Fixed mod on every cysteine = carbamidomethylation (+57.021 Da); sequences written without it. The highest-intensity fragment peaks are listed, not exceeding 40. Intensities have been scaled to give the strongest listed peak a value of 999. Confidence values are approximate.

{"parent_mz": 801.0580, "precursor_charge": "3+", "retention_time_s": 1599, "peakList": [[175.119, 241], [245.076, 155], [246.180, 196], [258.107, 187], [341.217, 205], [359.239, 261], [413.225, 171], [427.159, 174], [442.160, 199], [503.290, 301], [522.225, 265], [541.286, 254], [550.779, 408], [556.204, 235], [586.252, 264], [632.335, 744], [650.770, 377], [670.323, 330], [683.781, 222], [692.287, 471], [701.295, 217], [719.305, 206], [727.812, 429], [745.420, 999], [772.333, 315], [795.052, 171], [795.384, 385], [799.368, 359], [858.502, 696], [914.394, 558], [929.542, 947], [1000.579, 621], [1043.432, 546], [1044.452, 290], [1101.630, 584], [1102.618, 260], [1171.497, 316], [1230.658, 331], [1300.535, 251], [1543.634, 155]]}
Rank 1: RQQQEEDEQETAALLEEARK
Confidence: confident, 99%
PTMs: none
Elemental formula: C97H161N31O40
Calculated mass: 2400.1517 Da
Precursor error: +0.2 ppm
Intensity explained: 79%
Cleavages seen: 14 of 19
Organism: Homo sapiens
Fragment assignments:
y6	745.420
y8	929.542
y5	632.335
y7	858.502
y9	1000.579
y10	1101.630
b7	914.394
b8	1043.432
b11-H2O++	692.287
b12-H2O++	727.812
prec-NH3+++	795.384
b10++	650.770
b6	799.368
y11	1230.658
b5	670.323
b9	1171.497
b13++	772.333
y4	503.290
b8++	522.225
b9++	586.252
b4	541.286
b10	1300.535
b11++	701.295
int QE	258.107
b3	413.225
prec-H2O+++	795.052
int ED	245.076

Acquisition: The biological material was derived from Homo sapiens. Experimental condition: run type: fraction series; strain: Hep3B; material: cells; health: hepatocellular carcinoma; method: Q Exactive, data-dependent LC-MS/MS; fraction: fraction 16. Fragmented using HCD.